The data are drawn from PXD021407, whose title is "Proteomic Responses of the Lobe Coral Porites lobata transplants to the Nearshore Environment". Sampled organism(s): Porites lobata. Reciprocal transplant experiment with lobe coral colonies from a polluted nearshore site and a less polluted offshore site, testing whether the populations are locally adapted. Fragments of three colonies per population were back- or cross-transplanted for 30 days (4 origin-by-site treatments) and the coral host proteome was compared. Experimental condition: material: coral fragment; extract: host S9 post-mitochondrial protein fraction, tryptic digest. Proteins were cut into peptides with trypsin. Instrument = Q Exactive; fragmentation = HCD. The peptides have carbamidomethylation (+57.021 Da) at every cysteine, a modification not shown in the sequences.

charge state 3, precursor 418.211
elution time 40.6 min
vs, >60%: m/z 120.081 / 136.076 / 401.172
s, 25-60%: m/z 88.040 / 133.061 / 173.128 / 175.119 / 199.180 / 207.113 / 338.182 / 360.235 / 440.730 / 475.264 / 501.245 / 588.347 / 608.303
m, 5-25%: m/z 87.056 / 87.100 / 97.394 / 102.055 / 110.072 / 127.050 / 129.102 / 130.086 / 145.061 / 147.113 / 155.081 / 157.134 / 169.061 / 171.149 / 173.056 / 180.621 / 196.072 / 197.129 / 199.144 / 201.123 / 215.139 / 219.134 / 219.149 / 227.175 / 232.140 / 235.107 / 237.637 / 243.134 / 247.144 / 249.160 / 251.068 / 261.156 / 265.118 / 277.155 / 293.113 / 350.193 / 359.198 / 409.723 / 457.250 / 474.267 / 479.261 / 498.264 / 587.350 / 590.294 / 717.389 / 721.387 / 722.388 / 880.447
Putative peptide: DGSLYELDGRK, confident
Modifications: none
Chemical formula: C53H85N15O20
Monoisotopic mass: 1251.6095 Da
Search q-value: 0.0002
Protein match: Ubiquitin carboxyl-terminal hydrolase (PLOB_00033233, A0ABN8NZA1)
Position in protein: 175-185
Organism: Porites lobata
Precursor neutral mass: 1251.611 Da
Order not fixed by the main ion series: D1-G2, S3-L4, G9-R10
Fragment assignments: a(1) 88.040; immonium E 102.055; y(1)-H2O 129.102; y(1)-NH3 130.086; immonium Y 136.076; a(2) 145.061; y(1) 147.113; b(2) 173.056; y(3)++ 180.621; y(6)-H2O++ 350.193; y(6)++ 359.198; y(3) 360.235; y(7)++ 440.730; y(4)-H2O 457.250; y(4) 475.264; y(5) 588.347; y(6) 717.389; y(7) 880.447